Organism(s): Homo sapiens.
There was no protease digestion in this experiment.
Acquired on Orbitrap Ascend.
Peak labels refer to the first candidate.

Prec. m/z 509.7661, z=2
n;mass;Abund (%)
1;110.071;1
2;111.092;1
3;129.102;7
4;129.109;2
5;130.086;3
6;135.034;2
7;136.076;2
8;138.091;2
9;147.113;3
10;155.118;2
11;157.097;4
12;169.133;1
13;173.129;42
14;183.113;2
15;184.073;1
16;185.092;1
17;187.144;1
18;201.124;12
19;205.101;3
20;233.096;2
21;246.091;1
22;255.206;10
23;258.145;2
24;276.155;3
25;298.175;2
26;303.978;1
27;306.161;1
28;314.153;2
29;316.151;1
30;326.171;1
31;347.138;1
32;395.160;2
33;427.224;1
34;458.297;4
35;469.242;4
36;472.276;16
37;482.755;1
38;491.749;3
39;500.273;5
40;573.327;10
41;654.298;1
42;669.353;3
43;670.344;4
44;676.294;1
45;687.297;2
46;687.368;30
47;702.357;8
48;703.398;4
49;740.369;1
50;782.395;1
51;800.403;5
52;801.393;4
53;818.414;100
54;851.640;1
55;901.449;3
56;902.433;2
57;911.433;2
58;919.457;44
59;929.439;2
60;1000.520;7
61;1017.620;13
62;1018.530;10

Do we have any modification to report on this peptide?
No reportable modification.

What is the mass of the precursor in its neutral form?
Take the m/z, subtract 1.00728, multiply what remains by 2, and you get 1017.518 Da.

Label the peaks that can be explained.
129.10 is y1-18 | 130.09 is y1-17 | 147.11 is y1 | 173.13 is a2 | 183.11 is b2-18 | 201.12 is b2 | 205.10 is internal TM-28 | 233.10 is internal TM | 246.09 is internal MN | 258.15 is y2-18 | 276.16 is y2 | 298.18 is internal TPV | 314.15 is b3-18 | 326.17 is internal PVE | 347.14 is internal TMN | 472.28 is y4 | 573.33 is y5 | 669.35 is y6-18 | 670.34 is y6-17 | 687.37 is y6 | 800.40 is y7-18 | 818.41 is y7 | 901.45 is y8-18 | 902.43 is y8-17 | 919.46 is y8 | 1018.53 is prec

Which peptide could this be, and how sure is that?
VTMNTPVEK
Conf.: firm

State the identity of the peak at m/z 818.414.
It is y7 at m/z 818.414: the last 7 residues (MNTPVEK), charge 1+.

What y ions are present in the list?
y1, y2, y4, y5, y6, y7 and y8.